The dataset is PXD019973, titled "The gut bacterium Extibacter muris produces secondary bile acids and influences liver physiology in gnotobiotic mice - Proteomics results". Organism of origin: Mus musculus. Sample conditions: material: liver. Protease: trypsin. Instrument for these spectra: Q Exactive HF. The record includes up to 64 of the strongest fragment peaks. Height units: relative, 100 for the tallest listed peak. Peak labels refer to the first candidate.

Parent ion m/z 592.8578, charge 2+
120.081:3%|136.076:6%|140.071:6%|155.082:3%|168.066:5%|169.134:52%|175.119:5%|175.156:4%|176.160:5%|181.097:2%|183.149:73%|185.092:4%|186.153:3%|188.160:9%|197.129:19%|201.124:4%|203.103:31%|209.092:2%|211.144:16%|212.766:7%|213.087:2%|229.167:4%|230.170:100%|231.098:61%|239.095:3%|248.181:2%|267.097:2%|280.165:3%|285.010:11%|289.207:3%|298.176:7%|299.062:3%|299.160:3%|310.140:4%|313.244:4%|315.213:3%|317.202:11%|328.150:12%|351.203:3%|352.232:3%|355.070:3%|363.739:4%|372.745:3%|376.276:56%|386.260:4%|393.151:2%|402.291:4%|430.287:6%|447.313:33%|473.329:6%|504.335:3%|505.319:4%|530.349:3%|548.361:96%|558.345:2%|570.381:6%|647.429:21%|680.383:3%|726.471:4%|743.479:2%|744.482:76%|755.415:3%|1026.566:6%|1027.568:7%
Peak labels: y(1) +K(tmt) (376.276) | y(2) +A (447.313) | y(3) +T (548.361) | y(4) +V (647.429) | y(5) +P (744.482) | y(5)++ (372.745) | b(2) +TE (231.098) | b(3) +P (328.150) | y(2)-NH3 (430.287) | y(3)-H2O (530.349) | y(4)-H2O++ (315.213) | y(5)-H2O (726.471) | y(5)-H2O++ (363.739) | b(2)-H2O (213.087) | b(3)-H2O (310.140) | a(2) (203.103) | PV-CO internal (169.134) | PI-CO internal (183.149) | PV internal (197.129) | VT internal (201.124) | PI internal (211.144) | PVT-H2O internal (280.165) | PVT internal (298.176) | tag ion (230.170)
Interpretation: TEPIPVTAK(tmt) (confidence 99%)
Mods: a TMT 6/10/11-plex tag on K9
Formula: C51[13C]4H94N11[15N]O16
Precursor mass error: -0.4 ppm
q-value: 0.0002
From protein: Mitochondrial peptide methionine sulfoxide reductase (Msra, Q9D6Y7)
Species: Mus musculus
Measured neutral mass: 1183.701 Da
Residues the ladder does not order: T1-E2